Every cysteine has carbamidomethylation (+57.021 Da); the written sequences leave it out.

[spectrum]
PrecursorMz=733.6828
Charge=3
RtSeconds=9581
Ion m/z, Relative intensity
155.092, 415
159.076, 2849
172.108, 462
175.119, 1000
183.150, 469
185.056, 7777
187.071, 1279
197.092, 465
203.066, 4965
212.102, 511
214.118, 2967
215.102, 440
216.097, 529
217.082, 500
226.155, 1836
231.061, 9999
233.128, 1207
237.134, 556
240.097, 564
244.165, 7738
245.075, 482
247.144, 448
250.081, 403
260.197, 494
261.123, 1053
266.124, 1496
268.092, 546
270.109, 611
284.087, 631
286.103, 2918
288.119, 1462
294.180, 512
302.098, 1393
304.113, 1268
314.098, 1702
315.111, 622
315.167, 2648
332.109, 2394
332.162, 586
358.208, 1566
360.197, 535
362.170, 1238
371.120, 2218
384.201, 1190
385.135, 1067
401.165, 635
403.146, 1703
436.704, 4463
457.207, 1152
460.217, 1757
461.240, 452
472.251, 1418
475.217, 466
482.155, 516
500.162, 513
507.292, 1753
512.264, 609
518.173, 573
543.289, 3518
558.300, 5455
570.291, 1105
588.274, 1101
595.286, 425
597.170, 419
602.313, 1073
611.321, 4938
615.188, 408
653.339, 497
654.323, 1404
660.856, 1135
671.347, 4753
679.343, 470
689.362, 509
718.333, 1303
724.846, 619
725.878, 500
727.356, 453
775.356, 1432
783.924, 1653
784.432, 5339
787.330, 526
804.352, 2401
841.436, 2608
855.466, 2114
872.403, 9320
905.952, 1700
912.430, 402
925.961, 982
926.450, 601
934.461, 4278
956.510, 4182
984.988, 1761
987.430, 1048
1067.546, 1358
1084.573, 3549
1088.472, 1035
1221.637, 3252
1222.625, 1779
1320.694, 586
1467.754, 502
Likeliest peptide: DDTGEDVFVHQTAIQANNPK [very strong, 99%]
PTMs: none | Intensity explained: 61% | Bond coverage: 17 of 19 | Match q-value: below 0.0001 | Residues the ladder does not order: P19-K20
Fragment matches: y2 at 244.165 | y3 at 358.208 | y4 at 472.251 | y5 at 543.289 | y6 at 671.347 | y7 at 784.432 | y8 at 855.466 | y9 at 956.510 | y10 at 1084.573 | y11 at 1221.637 | y11^2 at 611.321 | y12 at 1320.694 | y12^2 at 660.856 | y13 at 1467.754 | y14^2 at 783.924 | y15^2 at 841.436 | y16^2 at 905.952 | y17^2 at 934.461 | y18^2 at 984.988 | b2 at 231.061 | b3 at 332.109 | b5 at 518.173 | y2-18 at 226.155 | y6-17 at 654.323 | y7-17^2 at 384.201 | y10-17 at 1067.546 | y11-18^2 at 602.313 | y13-17^2 at 725.878 | y17-17^2 at 925.961 | b3-18 at 314.098 | b4-18 at 371.120 | b5-18 at 500.162 | b6-18 at 615.188 | a2 at 203.066 | a3 at 304.113 | int TG at 159.076 | int GE at 187.071 | int NP at 212.102 | int DV at 215.102 | int DT at 217.082 | int VH at 237.134 | int ED at 245.075 | int VF at 247.144 | int HQ at 266.124 | int TGE-18 at 270.109 | int GED-18 at 284.087 | int TGE at 288.119 | int GED at 302.098 | int DVF at 362.170 | int GEDV at 401.165 | int DTGE at 403.146 | int DVFV at 461.240 | int FVHQ at 512.264

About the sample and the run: Sample organism: Trichoplax sp. H2. Experimental condition: material: whole animals. Protein digestion was performed with trypsin. How were the spectra acquired? On Q Exactive, using HCD.